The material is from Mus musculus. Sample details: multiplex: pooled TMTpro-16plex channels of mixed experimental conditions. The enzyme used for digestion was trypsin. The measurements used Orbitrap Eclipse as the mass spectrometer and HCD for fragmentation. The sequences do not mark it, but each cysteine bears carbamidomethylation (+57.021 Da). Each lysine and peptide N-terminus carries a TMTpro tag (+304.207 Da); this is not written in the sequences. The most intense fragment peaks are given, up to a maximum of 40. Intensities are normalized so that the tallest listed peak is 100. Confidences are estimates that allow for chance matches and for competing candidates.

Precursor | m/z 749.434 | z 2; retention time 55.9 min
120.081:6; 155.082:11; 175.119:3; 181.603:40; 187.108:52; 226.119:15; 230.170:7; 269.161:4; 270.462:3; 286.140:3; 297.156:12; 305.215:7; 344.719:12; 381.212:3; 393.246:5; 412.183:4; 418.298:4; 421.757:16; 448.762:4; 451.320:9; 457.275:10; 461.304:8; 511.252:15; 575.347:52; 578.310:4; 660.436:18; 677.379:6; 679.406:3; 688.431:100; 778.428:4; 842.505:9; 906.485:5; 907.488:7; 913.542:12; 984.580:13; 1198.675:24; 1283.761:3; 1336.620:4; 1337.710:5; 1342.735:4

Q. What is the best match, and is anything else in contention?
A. GVNLPGAAVDLPA
Confidence in the match: firm

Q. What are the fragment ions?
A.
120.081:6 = n/a; 155.082:11 = internal PG; 175.119:3 = n/a; 181.603:40 = n/a; 187.108:52 = y2; 226.119:15 = internal PGA; 230.170:7 = n/a; 269.161:4 = n/a; 270.462:3 = n/a; 286.140:3 = internal AVD; 297.156:12 = internal PGAA; 305.215:7 = tag ion; 344.719:12 = n/a; 381.212:3 = n/a; 393.246:5 = n/a; 412.183:4 = n/a; 418.298:4 = n/a; 421.757:16 = n/a; 448.762:4 = n/a; 451.320:9 = n/a; 457.275:10 = n/a; 461.304:8 = b2; 511.252:15 = internal PGAAVD; 575.347:52 = b3; 578.310:4 = n/a; 660.436:18 = a4; 677.379:6 = n/a; 679.406:3 = n/a; 688.431:100 = b4; 778.428:4 = n/a; 842.505:9 = b6; 906.485:5 = n/a; 907.488:7 = n/a; 913.542:12 = b7; 984.580:13 = b8; 1198.675:24 = b10; 1283.761:3 = n/a; 1336.620:4 = n/a; 1337.710:5 = n/a; 1342.735:4 = n/a

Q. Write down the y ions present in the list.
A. y2.

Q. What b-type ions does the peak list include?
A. b2, b3, b4, b6, b7, b8 and b10.

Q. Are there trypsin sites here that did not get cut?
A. No missed sites.